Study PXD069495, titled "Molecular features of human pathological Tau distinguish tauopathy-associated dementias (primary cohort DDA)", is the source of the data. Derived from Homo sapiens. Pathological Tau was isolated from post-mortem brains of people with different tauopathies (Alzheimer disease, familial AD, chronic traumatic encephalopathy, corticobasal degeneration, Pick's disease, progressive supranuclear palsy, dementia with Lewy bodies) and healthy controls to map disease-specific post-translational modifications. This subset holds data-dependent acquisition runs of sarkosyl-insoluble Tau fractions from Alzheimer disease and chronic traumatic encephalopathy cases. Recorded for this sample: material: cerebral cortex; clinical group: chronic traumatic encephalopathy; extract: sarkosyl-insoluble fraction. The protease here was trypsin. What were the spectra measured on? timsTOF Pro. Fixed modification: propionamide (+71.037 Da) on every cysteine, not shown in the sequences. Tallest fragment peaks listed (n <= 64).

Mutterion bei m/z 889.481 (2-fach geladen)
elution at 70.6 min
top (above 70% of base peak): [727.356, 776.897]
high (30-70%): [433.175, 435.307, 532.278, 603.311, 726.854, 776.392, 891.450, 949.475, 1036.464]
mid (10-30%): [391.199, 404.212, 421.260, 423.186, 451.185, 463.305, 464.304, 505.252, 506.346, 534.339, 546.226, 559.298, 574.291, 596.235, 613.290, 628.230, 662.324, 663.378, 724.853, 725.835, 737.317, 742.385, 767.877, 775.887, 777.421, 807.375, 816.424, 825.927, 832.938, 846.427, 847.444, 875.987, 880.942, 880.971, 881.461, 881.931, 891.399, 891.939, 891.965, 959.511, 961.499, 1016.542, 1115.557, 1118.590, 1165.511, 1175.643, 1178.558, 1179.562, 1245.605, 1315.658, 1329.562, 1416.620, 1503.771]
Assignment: ILVHAENGDLIAQEQK - confident
Theoretical neutral mass: 1776.9370 Da | Matched intensity: 40% | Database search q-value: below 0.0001 | Protein: Dihydropyrimidinase-related protein 1 (CRMP1, Q14194) | Location: 195-210 | Protein's organism: Homo sapiens | Neutral mass: 1776.947 Da | Residues the ladder does not order: G8-D9
Explained peaks: 404.212 is y3+, 435.307 is a4+, 463.305 is b4+, 506.346 is a5+, 532.278 is y4+, 534.339 is b5+, 603.311 is y5+, 663.378 is b6+, 726.854 is y13++, 727.356 is y13++ isotope, 767.877 is y14-NH3++, 776.392 is y14++, 777.421 is b7+, 816.424 is b15++, 832.938 is y15++, 880.971 is precursor-NH3++, 949.475 is b9+, 1115.557 is y10+, 1175.643 is b11+, 1315.658 is y12+, 1503.771 is b14+